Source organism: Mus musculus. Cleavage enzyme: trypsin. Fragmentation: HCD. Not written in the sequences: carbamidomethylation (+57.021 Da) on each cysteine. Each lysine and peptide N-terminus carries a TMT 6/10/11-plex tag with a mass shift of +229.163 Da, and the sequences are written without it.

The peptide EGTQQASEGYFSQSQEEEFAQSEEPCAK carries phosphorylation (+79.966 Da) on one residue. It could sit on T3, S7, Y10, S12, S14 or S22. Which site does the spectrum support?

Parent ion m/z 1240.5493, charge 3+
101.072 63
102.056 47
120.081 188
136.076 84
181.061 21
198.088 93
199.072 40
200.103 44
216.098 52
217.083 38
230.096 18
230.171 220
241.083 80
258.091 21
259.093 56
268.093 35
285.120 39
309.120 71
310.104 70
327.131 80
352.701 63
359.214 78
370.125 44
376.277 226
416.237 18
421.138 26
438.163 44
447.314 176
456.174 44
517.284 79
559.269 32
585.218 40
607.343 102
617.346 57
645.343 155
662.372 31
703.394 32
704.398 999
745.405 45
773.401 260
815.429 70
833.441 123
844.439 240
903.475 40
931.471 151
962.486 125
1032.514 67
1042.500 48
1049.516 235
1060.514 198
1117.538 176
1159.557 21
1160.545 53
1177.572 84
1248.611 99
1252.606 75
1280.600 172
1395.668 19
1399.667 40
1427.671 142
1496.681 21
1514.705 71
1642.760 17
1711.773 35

Looking at b12 at 1514.705 and b13 at 1642.760, the match is with S14, not with S12. When tested against b10 at 1280.600, b11 at 1427.671 and b12 at 1514.705, the placement at S14 holds and the placement at Y10 does not. Fits S14, not S7: b8 at 1060.514, b9 at 1117.538 and b10 at 1280.600. The modified residue is S14: EGTQQASEGYFSQS(ph)QEEEFAQSEEPCAK.

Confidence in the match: high, 98%
Peaks accounted for:
| m/z | ion |
|---|---|
| 101.072 | imm Q |
| 102.056 | imm E |
| 120.081 | imm F |
| 136.076 | imm Y |
| 198.088 | internal SQ-18 |
| 199.072 | internal SE-18 |
| 200.103 | internal QA |
| 216.098 | internal SQ |
| 217.083 | internal SE |
| 230.096 | internal PC-28 |
| 230.171 | whole tag |
| 241.083 | internal EE-18 |
| 258.091 | internal PC |
| 259.093 | internal EE |
| 352.701 | y4^2+ |
| 359.214 | b1 |
| 376.277 | y1 |
| 416.237 | b2 |
| 447.314 | y2 |
| 517.284 | b3 |
| 607.343 | y3 |
| 617.346 | a4 |
| 645.343 | b4 |
| 704.398 | y4 |
| 745.405 | a5 |
| 773.401 | b5 |
| 815.429 | y5-18 |
| 833.441 | y5 |
| 844.439 | b6 |
| 903.475 | a7 |
| 931.471 | b7 |
| 962.486 | y6 |
| 1032.514 | a8 |
| 1042.500 | b8-18 |
| 1049.516 | y7 |
| 1060.514 | b8 |
| 1117.538 | b9 |
| 1159.557 | y8-18 |
| 1160.545 | y8-17 |
| 1177.572 | y8 |
| 1248.611 | y9 |
| 1252.606 | a10 |
| 1280.600 | b10 |
| 1399.667 | a11 |
| 1427.671 | b11 |
| 1496.681 | b12-18 |
| 1514.705 | b12 |
| 1642.760 | b13 |
| 1711.773 | b14-98 |